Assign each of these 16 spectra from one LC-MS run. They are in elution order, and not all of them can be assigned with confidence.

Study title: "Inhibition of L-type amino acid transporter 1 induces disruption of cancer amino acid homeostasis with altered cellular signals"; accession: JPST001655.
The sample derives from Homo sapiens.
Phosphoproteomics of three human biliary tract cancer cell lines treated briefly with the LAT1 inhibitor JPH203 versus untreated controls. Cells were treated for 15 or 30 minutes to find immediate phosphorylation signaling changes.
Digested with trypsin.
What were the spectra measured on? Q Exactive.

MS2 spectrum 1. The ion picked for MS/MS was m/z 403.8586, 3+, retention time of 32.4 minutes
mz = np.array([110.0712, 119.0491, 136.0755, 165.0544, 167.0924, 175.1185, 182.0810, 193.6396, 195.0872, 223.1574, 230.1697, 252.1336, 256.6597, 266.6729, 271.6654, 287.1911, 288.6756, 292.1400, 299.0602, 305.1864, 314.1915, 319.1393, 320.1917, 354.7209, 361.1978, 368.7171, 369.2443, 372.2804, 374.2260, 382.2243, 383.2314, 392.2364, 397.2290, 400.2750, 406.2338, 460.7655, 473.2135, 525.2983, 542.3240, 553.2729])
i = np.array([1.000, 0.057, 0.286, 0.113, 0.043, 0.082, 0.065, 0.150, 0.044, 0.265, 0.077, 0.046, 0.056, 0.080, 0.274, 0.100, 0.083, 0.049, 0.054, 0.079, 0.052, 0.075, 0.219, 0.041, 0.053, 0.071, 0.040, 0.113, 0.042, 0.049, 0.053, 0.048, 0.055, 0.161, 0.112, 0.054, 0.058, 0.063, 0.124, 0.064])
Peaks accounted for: 110.0712 [Imm-H]; 136.0755 [Imm-Y]; 167.0924 [int. GH-CO]; 182.0810 [y1]; 193.6396 [b1 2+]; 195.0872 [int. GH]; 230.1697 [cleaved tag]; 252.1336 [int. PPG]; 271.6654 [b3-H3PO4 2+]; 292.1400 [int. PGH]; 319.1393 [y2]; 320.1917 [b4-H3PO4 2+]; 368.7171 [b5-H3PO4 2+]; 397.2290 [b6-H3PO4 2+]; 473.2135 [y4]; 542.3240 [b3-H3PO4]
Shortlist:
* [TMT6plex]-RSS[Phospho]PPGHY 0.80
* [TMT6plex]-RS[Phospho]SPPGHY 0.15
The site of the modification is ambiguous.
Observed mass: 1208.554 Da

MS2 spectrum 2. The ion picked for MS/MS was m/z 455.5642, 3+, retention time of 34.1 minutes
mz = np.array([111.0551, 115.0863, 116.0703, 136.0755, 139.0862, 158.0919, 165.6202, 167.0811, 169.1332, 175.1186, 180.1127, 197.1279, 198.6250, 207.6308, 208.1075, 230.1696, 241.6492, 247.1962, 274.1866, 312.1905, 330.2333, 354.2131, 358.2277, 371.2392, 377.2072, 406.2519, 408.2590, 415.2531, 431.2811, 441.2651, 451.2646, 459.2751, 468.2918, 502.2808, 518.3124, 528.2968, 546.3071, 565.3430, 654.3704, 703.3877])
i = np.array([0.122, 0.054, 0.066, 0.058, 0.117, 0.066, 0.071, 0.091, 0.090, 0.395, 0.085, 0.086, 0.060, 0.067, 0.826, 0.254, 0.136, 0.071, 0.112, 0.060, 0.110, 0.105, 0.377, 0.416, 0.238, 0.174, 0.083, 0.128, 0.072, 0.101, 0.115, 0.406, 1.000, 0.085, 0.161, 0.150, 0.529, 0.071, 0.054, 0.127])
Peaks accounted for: 158.0919 [y1-NH3]; 169.1332 [int. PV-CO]; 175.1186 [y1]; 197.1279 [int. PV]; 230.1696 [cleaved tag]; 274.1866 [y2]; 330.2333 [a1]; 354.2131 [y3-NH3]; 358.2277 [b1]; 371.2392 [y3]; 431.2811 [a2]; 441.2651 [b2-H2O]; 451.2646 [y4-NH3]; 459.2751 [b2]; 468.2918 [y4]; 518.3124 [a3]; 528.2968 [b3-H2O]; 546.3071 [b3]; 565.3430 [y5]
Shortlist:
* [TMT6plex]-QTSSS[Phospho]PPPVR 0.80
* [TMT6plex]-QTSS[Phospho]SPPPVR 0.15
The site of the modification is ambiguous.
Observed mass: 1363.671 Da

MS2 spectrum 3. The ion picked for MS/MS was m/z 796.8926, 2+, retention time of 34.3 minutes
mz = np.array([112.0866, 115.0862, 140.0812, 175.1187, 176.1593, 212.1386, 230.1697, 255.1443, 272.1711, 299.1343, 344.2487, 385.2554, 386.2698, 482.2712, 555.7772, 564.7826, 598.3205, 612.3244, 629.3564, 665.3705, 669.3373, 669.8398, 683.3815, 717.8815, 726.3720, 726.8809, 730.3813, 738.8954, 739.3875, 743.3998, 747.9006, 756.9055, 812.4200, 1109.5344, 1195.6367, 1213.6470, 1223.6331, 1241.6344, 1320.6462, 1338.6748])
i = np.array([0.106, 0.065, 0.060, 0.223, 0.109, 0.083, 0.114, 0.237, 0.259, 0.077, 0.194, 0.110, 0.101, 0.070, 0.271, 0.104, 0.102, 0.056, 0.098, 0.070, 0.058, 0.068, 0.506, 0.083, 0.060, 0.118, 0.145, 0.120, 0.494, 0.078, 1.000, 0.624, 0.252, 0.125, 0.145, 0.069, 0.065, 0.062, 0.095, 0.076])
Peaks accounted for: 112.0866 [Imm-R-NH3]; 175.1187 [y1]; 230.1697 [cleaved tag]; 255.1443 [y2-NH3]; 272.1711 [y2]; 299.1343 [int. PSN]; 385.2554 [y3]; 386.2698 [b1]; 482.2712 [y4-NH3]; 555.7772 [b8-H3PO4 2+]; 612.3244 [b3-NH3]; 629.3564 [b3]; 665.3705 [y6-H2O]; 683.3815 [y6]; 726.3720 [b4-NH3]; 743.3998 [b4]; 747.9006 [p-H3PO4 2+]; 812.4200 [b5-H3PO4]; 1109.5344 [y10-H3PO4]; 1223.6331 [b9-H3PO4]
Shortlist:
* [TMT6plex]-RENNS[Phospho]PSNLPR 0.99
Chemical formula: C59[13C]4H107N21[15N]O24P | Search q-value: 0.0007 | Observed mass: 1591.771 Da | Stretches of unproven order: E2-N3, P6-N8

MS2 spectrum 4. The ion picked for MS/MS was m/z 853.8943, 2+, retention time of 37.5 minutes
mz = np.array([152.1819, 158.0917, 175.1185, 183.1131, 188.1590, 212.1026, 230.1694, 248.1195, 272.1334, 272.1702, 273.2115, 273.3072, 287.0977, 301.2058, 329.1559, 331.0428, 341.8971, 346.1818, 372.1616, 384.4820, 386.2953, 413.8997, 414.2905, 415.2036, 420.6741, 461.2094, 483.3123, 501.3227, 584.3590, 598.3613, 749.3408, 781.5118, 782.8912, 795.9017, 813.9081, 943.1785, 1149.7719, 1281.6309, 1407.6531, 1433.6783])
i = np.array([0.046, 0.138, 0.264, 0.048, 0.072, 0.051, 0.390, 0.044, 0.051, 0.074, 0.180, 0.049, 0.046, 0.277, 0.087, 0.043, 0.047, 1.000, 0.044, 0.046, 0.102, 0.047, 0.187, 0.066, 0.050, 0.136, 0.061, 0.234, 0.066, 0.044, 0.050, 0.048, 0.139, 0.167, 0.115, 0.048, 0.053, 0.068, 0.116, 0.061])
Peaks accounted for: 158.0917 [y1-NH3]; 175.1185 [y1]; 230.1694 [cleaved tag]; 272.1334 [y2-NH3]; 273.2115 [a1]; 287.0977 [int. N[Deamidated]GN]; 301.2058 [b1]; 329.1559 [y3-NH3]; 346.1818 [y3]; 386.2953 [a2]; 414.2905 [b2]; 461.2094 [y4]; 483.3123 [b3-H2O]; 501.3227 [b3]; 584.3590 [b4-H3PO4]
Shortlist:
* [TMT6plex]-ALST[Phospho]TSSSTTN[Deamidated]GNR 0.80
Observed mass: 1705.774 Da

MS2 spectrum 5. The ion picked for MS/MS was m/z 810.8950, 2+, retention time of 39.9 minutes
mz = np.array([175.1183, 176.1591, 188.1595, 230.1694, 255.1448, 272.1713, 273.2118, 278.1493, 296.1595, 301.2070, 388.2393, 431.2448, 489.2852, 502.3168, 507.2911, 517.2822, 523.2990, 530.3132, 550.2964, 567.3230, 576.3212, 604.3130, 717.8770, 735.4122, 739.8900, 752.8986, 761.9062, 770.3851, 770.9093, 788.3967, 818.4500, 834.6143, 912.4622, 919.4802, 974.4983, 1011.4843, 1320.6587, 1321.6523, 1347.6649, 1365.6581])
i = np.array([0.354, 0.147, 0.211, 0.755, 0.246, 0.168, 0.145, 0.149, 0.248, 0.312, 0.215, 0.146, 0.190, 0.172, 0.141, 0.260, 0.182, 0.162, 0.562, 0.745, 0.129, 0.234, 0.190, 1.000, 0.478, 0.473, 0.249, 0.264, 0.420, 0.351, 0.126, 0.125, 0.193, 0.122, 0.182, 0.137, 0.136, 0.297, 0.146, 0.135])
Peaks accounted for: 175.1183 [y1]; 230.1694 [cleaved tag]; 255.1448 [y2-NH3]; 272.1713 [y2]; 273.2118 [a1]; 278.1493 [int. PPT-H2O]; 296.1595 [int. PPT]; 301.2070 [b1]; 388.2393 [b2]; 489.2852 [a3]; 517.2822 [b3]; 550.2964 [y5-NH3]; 567.3230 [y5]; 576.3212 [a4]; 604.3130 [b4]; 735.4122 [y7]; 761.9062 [p-H3PO4 2+]; 788.3967 [b6-H3PO4]; 818.4500 [y8-H3PO4]
Shortlist:
* [TMT6plex]-ASESTT[Phospho]PAPPTPR 0.95
Chemical formula: C63[13C]4H111N17[15N]O26P | Observed mass: 1619.775 Da | Stretches of unproven order: T5-T6, P7-A8, P9-T11

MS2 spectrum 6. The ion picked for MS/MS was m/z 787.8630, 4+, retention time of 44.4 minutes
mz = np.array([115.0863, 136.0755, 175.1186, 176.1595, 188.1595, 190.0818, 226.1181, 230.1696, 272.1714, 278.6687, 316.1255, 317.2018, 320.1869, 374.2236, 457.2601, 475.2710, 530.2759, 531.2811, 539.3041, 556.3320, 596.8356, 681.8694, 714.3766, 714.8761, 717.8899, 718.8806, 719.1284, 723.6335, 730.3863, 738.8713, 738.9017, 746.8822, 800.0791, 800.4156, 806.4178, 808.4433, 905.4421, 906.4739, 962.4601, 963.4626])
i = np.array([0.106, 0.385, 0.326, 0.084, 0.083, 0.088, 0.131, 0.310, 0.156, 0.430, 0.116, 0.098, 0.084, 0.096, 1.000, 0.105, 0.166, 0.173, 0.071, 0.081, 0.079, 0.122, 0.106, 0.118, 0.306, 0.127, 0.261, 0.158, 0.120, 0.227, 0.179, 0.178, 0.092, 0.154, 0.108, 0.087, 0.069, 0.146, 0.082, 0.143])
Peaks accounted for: 175.1186 [y1]; 230.1696 [cleaved tag]; 278.6687 [y4 2+]; 317.2018 [b1]; 320.1869 [y5-H3PO4 2+]; 374.2236 [b2]; 457.2601 [b3-H3PO4]; 539.3041 [y4-NH3]; 556.3320 [y4]; 596.8356 [b10-H3PO4 2+]; 746.8822 [y13-H3PO4 2+]; 905.4421 [b6]
Shortlist:
* [TMT6plex]-SGT[Phospho]PPRQGSITS[Phospho]PQANEQSVT[Phospho]PQRR 0.65
* [TMT6plex]-SGTPPRQGS[Phospho]ITS[Phospho]PQANEQSVT[Phospho]PQRR 0.10
* [TMT6plex]-SGT[Phospho]PPRQGSIT[Phospho]SPQANEQSVT[Phospho]PQRR 0.05
The site of the modification is ambiguous.
Observed mass: 3147.423 Da

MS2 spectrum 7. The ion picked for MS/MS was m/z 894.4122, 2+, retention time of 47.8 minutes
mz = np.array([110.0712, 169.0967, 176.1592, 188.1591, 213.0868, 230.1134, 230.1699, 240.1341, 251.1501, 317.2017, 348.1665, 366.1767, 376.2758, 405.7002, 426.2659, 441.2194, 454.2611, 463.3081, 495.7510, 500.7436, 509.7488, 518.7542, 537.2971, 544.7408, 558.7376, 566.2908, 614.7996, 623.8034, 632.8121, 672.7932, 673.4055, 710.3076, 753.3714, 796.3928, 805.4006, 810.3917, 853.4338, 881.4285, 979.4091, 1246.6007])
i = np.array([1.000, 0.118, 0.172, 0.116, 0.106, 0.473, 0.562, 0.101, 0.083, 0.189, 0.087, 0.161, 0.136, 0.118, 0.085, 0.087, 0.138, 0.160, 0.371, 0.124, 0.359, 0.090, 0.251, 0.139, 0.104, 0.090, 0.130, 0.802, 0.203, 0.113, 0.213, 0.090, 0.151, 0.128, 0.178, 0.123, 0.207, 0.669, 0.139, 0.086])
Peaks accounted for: 110.0712 [Imm-H]; 213.0868 [y2-NH3]; 230.1134 [y2]; 230.1699 [cleaved tag]; 251.1501 [int. HL]; 317.2017 [b1]; 366.1767 [int. HLD]; 426.2659 [a2]; 441.2194 [b7-H3PO4 2+]; 454.2611 [b2]; 509.7488 [b8-H3PO4 2+]; 537.2971 [b3-H3PO4]; 558.7376 [b8 2+]; 566.2908 [b9-H3PO4 2+]; 623.8034 [b10-H3PO4 2+]; 672.7932 [b10 2+]; 753.3714 [b5-H3PO4]; 810.3917 [b6-H3PO4]; 881.4285 [b7-H3PO4]; 979.4091 [b7]; 1246.6007 [b10-H3PO4]
Shortlist:
* [TMT6plex]-SHT[Phospho]SEGAHLDITPN 0.70
* [TMT6plex]-SHTS[Phospho]EGAHLDITPN 0.30
The site of the modification is ambiguous.
Observed mass: 1786.810 Da

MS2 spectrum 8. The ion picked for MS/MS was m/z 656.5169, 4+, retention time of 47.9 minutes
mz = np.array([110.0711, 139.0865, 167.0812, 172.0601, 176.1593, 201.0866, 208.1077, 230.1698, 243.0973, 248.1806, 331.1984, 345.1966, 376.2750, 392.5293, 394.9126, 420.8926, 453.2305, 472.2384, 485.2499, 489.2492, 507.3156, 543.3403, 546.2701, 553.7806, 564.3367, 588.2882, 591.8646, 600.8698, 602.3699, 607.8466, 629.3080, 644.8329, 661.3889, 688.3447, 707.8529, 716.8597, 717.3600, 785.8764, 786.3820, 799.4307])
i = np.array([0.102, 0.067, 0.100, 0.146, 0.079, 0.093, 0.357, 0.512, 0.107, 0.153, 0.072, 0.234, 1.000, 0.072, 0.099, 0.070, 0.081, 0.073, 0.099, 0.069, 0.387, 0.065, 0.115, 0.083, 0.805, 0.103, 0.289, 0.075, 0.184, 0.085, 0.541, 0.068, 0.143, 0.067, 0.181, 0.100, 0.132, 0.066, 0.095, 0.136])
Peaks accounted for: 110.0711 [Imm-H]; 230.1698 [cleaved tag]; 331.1984 [y4 2+]; 345.1966 [b1]; 376.2750 [y1]; 485.2499 [b8-H3PO4 2+]; 489.2492 [b3]; 507.3156 [y2]; 546.2701 [b4]; 553.7806 [b9-H3PO4 2+]; 564.3367 [y3]; 629.3080 [b5-H3PO4]; 661.3889 [y4]
Shortlist:
* [TMT6plex]-DGSGT[Phospho]PSRHS[Phospho]LS[Phospho]GSS[Phospho]PGMK[TMT6plex] 0.35
* [TMT6plex]-DGSGT[Phospho]PSRHSLS[Phospho]GS[Phospho]S[Phospho]PGMK[TMT6plex] 0.25
* [TMT6plex]-DGSGT[Phospho]PSRHS[Phospho]LSGS[Phospho]S[Phospho]PGMK[TMT6plex] 0.20
* [TMT6plex]-DGSGT[Phospho]PSRHS[Phospho]LS[Phospho]GS[Phospho]SPGMK[TMT6plex] 0.05
The site of the modification is ambiguous.
Observed mass: 2622.038 Da

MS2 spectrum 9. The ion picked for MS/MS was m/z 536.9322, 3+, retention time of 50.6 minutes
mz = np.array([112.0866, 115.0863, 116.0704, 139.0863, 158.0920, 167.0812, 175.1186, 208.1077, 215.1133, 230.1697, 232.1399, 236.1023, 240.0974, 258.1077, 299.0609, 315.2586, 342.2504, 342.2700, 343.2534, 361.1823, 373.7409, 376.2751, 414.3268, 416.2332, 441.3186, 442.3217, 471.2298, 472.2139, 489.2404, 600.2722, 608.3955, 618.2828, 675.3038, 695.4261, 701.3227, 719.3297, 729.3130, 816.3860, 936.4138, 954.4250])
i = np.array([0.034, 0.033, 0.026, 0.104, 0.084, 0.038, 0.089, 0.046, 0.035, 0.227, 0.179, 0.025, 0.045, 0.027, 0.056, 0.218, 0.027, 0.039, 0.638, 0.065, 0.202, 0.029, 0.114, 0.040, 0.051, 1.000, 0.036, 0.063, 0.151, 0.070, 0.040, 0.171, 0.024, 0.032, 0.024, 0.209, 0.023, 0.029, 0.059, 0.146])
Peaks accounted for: 112.0866 [Imm-R-NH3]; 158.0920 [y1-NH3]; 175.1186 [y1]; 215.1133 [y2-NH3]; 230.1697 [cleaved tag]; 232.1399 [y2]; 240.0974 [int. EQ-H2O]; 258.1077 [int. EQ]; 315.2586 [a1]; 343.2534 [b1]; 361.1823 [y3]; 414.3268 [a2]; 442.3217 [b2]; 471.2298 [y4-H2O]; 472.2139 [y4-NH3]; 489.2404 [y4]; 600.2722 [y5-H2O]; 608.3955 [b4-H2O]; 618.2828 [y5]; 695.4261 [b5-H3PO4]; 701.3227 [y6-H2O]; 719.3297 [y6]; 816.3860 [y7]
Shortlist:
* [TMT6plex]-IVPSS[Phospho]PTEQEGR 0.60
* [TMT6plex]-IVPS[Phospho]SPTEQEGR 0.35
The site of the modification is ambiguous.
Observed mass: 1607.775 Da

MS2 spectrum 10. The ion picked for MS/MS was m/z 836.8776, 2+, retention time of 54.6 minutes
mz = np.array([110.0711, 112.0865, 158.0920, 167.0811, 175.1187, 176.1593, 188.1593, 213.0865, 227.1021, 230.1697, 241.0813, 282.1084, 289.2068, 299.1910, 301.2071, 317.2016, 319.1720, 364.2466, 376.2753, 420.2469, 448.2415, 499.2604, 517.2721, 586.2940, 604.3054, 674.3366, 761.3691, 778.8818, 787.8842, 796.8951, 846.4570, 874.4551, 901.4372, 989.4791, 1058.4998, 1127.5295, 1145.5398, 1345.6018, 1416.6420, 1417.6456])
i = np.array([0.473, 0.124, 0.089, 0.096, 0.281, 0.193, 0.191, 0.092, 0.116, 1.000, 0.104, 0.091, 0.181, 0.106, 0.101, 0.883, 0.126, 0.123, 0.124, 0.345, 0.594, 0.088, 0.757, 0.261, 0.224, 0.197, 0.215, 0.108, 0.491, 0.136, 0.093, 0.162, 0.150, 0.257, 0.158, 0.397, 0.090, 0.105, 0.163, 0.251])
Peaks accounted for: 112.0865 [Imm-R-NH3]; 158.0920 [y1-NH3]; 175.1187 [y1]; 227.1021 [int. PE]; 230.1697 [cleaved tag]; 289.2068 [a1]; 317.2016 [b1]; 319.1720 [y3]; 420.2469 [a2]; 448.2415 [b2]; 499.2604 [y5-H2O]; 517.2721 [y5]; 586.2940 [y6-H3PO4]; 674.3366 [b4]; 761.3691 [b5]; 787.8842 [p-H3PO4 2+]; 846.4570 [a6]; 874.4551 [b6]; 901.4372 [y9-H3PO4]; 989.4791 [b7]; 1058.4998 [b8-H3PO4]; 1127.5295 [y11-H3PO4]
Shortlist:
* [TMT6plex]-SMPESLDS[Phospho]PTSGR 0.99
Chemical formula: C62[13C]4H111N17[15N]O28PS | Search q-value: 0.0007 | Observed mass: 1671.741 Da | Stretches of unproven order: P3-E4, P9-T10, S11-G12

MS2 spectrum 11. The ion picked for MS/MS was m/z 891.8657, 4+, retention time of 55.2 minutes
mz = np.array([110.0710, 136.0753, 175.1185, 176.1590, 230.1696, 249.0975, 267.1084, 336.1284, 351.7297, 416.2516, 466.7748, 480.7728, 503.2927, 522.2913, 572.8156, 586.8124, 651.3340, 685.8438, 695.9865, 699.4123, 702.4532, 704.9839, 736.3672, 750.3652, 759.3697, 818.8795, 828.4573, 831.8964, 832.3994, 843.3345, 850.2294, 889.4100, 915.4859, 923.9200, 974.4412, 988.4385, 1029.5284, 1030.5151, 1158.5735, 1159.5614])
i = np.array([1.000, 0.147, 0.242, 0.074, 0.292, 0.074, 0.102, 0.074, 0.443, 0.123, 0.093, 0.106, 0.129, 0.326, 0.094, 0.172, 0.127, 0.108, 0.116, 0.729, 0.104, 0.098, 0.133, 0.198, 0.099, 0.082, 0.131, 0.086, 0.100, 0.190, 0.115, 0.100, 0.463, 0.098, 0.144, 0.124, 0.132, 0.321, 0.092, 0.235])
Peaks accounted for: 110.0710 [Imm-H]; 136.0753 [Imm-Y]; 175.1185 [y1]; 230.1696 [cleaved tag]; 249.0975 [int. EH-H2O]; 267.1084 [int. EH]; 351.7297 [b2 2+]; 416.2516 [b3 2+]; 480.7728 [b4 2+]; 503.2927 [y4]; 522.2913 [b5-H3PO4 2+]; 586.8124 [b6-H3PO4 2+]; 651.3340 [b7-H3PO4 2+]; 699.4123 [y6]; 702.4532 [b2]; 759.3697 [b9-H3PO4 2+]; 828.4573 [y7]; 915.4859 [y8]; 1029.5284 [y9]; 1158.5735 [y10]
Shortlist:
* [TMT6plex]-K[TMT6plex]DEET[Phospho]EESEY[Phospho]DS[Phospho]EHENSEPVTNIR 0.85
* [TMT6plex]-K[TMT6plex]DEET[Phospho]EES[Phospho]EYDS[Phospho]EHENSEPVTNIR 0.10
The site of the modification is ambiguous.
Chemical formula: C132[13C]8H219N34[15N]2O66P3 | Observed mass: 3563.434 Da | Stretches of unproven order: K1-D2, T5-H14, P19-V20, T21-I23

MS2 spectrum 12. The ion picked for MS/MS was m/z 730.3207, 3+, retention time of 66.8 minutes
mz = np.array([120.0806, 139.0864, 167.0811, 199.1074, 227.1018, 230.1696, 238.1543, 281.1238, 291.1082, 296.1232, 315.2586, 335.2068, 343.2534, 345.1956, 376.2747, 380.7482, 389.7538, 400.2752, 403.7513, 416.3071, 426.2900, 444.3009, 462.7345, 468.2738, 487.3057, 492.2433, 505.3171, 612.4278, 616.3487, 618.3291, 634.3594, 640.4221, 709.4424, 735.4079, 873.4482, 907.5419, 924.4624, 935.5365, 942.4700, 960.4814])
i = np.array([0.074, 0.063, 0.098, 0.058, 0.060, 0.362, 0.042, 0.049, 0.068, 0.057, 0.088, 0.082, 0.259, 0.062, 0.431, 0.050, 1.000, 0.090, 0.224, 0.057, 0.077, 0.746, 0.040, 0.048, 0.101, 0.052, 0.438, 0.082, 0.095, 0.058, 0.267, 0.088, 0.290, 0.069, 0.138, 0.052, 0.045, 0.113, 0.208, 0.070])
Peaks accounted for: 199.1074 [int. TP]; 227.1018 [int. PE]; 230.1696 [cleaved tag]; 315.2586 [a1]; 343.2534 [b1]; 376.2747 [y1]; 416.3071 [a2]; 426.2900 [b2-H2O]; 444.3009 [b2]; 487.3057 [y2-H2O]; 505.3171 [y2]; 612.4278 [a4]; 616.3487 [y3-H2O]; 634.3594 [y3]; 640.4221 [b4]; 709.4424 [b5-H3PO4]; 735.4079 [y4]; 935.5365 [b7-H3PO4]
Shortlist:
* [TMT6plex]-LTPVS[Phospho]PESS[Phospho]S[Phospho]TEEK[TMT6plex] 0.35
* [TMT6plex]-LTPVS[Phospho]PES[Phospho]SS[Phospho]TEEK[TMT6plex] 0.30
* [TMT6plex]-LTPVS[Phospho]PES[Phospho]S[Phospho]STEEK[TMT6plex] 0.30
The site of the modification is ambiguous.
Observed mass: 2187.940 Da

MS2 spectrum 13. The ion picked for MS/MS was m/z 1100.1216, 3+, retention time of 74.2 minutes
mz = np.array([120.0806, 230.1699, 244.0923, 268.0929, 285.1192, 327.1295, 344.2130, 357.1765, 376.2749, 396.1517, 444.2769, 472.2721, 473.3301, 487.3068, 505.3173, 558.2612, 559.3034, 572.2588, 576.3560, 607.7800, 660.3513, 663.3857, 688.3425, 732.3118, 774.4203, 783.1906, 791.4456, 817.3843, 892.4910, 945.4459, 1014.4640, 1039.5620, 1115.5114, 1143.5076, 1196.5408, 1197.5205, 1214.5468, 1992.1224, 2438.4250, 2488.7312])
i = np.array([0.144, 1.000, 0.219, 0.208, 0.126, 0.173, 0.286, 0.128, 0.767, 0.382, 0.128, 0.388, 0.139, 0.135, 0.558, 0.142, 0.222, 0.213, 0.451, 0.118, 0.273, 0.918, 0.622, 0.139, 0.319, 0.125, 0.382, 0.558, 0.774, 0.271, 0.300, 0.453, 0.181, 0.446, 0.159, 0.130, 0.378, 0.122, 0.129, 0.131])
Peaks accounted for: 120.0806 [Imm-F]; 230.1699 [cleaved tag]; 244.0923 [int. DQ]; 344.2130 [b1]; 357.1765 [int. QLD]; 376.2749 [y1]; 444.2769 [a2]; 472.2721 [b2]; 487.3068 [y2-H2O]; 505.3173 [y2]; 559.3034 [b3]; 576.3560 [y3]; 660.3513 [a4]; 663.3857 [y4]; 688.3425 [b4]; 774.4203 [y5-NH3]; 791.4456 [y5]; 817.3843 [b5]; 892.4910 [y6]; 945.4459 [b6]; 1014.4640 [b7-H3PO4]; 1039.5620 [y7]; 1143.5076 [b8-H3PO4]; 1214.5468 [b9-H3PO4]
Shortlist:
* [TMT6plex]-NQSEEQS[Phospho]EAS[Phospho]S[Phospho]EQLDQFTQSAEK[TMT6plex] 0.99
Chemical formula: C120[13C]8H205N32[15N]2O61P3 | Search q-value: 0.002 | Observed mass: 3297.343 Da | Stretches of unproven order: S7-Q16

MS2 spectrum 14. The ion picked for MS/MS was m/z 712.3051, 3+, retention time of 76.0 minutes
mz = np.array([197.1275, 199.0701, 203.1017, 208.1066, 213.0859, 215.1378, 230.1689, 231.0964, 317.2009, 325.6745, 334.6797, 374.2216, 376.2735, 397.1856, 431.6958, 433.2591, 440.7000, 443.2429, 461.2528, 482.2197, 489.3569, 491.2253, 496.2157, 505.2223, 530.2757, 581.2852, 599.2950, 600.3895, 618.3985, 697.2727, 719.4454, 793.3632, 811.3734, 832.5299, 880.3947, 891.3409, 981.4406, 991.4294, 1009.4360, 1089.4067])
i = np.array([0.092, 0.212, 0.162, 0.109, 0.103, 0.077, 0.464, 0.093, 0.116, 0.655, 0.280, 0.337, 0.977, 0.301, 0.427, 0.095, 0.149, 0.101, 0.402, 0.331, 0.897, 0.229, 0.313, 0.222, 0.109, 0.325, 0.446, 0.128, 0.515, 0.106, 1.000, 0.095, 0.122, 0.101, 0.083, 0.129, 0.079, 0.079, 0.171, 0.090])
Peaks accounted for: 197.1275 [int. IT-H2O]; 203.1017 [int. TE-CO]; 213.0859 [int. PD]; 215.1378 [int. IT]; 230.1689 [cleaved tag]; 231.0964 [int. TE]; 317.2009 [b1]; 374.2216 [b2]; 376.2735 [y1]; 433.2591 [a3]; 443.2429 [b3-H2O]; 461.2528 [b3]; 489.3569 [y2]; 530.2757 [b4-H3PO4]; 600.3895 [y3-H2O]; 618.3985 [y3]; 697.2727 [b5-H3PO4]; 719.4454 [y4]; 832.5299 [y5]
Shortlist:
* [TMT6plex]-SGSS[Phospho]S[Phospho]PDS[Phospho]EITELK[TMT6plex] 0.90
* [TMT6plex]-SGS[Phospho]SS[Phospho]PDS[Phospho]EITELK[TMT6plex] 0.05
The site of the modification is ambiguous.
Chemical formula: C74[13C]8H140N17[15N]2O40P3 | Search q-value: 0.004 | Observed mass: 2133.893 Da | Stretches of unproven order: S4-E9

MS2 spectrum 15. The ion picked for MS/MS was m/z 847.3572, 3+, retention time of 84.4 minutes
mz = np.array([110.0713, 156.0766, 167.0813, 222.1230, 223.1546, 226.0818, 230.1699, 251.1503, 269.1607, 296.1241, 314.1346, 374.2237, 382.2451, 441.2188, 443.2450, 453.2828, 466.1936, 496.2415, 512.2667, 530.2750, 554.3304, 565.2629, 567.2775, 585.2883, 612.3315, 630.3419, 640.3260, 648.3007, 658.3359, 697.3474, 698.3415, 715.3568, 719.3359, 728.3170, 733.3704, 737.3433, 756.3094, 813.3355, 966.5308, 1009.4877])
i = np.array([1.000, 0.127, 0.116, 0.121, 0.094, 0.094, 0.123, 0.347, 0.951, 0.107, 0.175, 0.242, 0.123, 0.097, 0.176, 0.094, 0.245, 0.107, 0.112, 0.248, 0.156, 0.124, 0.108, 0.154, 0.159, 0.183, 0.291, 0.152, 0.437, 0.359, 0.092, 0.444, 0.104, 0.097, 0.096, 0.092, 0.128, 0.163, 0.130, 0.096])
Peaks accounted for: 110.0713 [Imm-H]; 230.1699 [cleaved tag]; 251.1503 [y2-H2O]; 269.1607 [y2]; 296.1241 [int. PTD-H2O]; 314.1346 [int. PTD]; 374.2237 [b2]; 382.2451 [y3]; 443.2450 [b3-H3PO4]; 453.2828 [y4]; 530.2750 [b4-H3PO4]; 554.3304 [y5]; 565.2629 [y10-H2O 2+]; 585.2883 [int. PTDVTA]; 658.3359 [b5-H3PO4]; 715.3568 [b6-H3PO4]; 728.3170 [a5]; 756.3094 [b5]; 813.3355 [b6]; 966.5308 [y9]
Shortlist:
* [TMT6plex]-GSS[Phospho]SQGPSQTS[Phospho]T[Phospho]PTDVTAIHL 0.20
* [TMT6plex]-GSS[Phospho]SQGPS[Phospho]QTST[Phospho]PTDVTAIHL 0.20
* [TMT6plex]-GSS[Phospho]SQGPSQT[Phospho]ST[Phospho]PTDVTAIHL 0.15
* [TMT6plex]-GSSS[Phospho]QGPSQTS[Phospho]T[Phospho]PTDVTAIHL 0.10
The site of the modification is ambiguous.
Observed mass: 2539.050 Da

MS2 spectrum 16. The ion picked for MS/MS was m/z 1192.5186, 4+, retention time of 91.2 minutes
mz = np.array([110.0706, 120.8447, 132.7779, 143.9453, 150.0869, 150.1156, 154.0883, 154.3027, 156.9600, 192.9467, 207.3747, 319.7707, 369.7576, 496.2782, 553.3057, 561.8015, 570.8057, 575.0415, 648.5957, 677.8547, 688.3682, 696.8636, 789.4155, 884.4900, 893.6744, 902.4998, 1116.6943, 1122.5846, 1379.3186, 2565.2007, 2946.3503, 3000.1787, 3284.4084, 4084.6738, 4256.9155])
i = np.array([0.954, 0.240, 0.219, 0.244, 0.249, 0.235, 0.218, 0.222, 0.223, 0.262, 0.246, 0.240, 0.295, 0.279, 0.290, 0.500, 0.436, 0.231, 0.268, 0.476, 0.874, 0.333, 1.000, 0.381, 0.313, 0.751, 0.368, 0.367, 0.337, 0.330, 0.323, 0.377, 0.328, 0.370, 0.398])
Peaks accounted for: 110.0706 [Imm-H]; 553.3057 [y7 2+]; 561.8015 [b8-H2O 2+]; 570.8057 [b8 2+]; 677.8547 [b10 2+]; 688.3682 [b4]; 789.4155 [b5]; 884.4900 [b6-H2O]; 902.4998 [b6]; 1122.5846 [b8-H2O]
Shortlist:
* [TMT6plex]-SLEETLHTVDLS[Phospho]S[Phospho]DDDLPHDEEALEDS[Phospho]AEEK[TMT6plex]VEESR 0.25
* [TMT6plex]-SLEETLHTVDLSS[Phospho]DDDLPHDEEALEDS[Phospho]AEEK[TMT6plex]VEES[Phospho]R 0.10
* [TMT6plex]-SLEETLHTVDLS[Phospho]SDDDLPHDEEALEDS[Phospho]AEEK[TMT6plex]VEES[Phospho]R 0.05
The site of the modification is ambiguous.
Observed mass: 4766.045 Da